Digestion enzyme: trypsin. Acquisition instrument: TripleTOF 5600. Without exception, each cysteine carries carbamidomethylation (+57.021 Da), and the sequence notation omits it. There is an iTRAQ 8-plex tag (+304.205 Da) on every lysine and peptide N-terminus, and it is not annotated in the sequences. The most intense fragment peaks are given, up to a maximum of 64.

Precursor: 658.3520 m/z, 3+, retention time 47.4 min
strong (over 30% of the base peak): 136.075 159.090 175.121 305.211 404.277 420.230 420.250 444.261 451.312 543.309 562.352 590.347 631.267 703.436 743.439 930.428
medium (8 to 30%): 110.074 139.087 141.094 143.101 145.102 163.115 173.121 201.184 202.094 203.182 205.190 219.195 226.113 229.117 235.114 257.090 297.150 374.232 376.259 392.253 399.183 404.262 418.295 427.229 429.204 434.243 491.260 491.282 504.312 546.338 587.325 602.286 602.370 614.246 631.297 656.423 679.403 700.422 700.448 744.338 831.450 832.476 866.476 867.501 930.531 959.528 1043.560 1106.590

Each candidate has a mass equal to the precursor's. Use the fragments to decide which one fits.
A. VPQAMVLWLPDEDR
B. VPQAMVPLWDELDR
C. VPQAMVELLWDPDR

VPQAMVLWLPDEDR, option A. b and y ions matched: 7 for A, 4 for B and 4 for C.

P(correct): 0.99
Labelled peaks:
175.121,y1 +R
631.267,y5
744.338,y6 +L
930.428,y7 +W
404.277,b1 +V
700.422,b4 +PQA
831.450,b5 +M
930.531,b6 +V
614.246,y5-NH3
159.090,immonium W
305.211,tag ion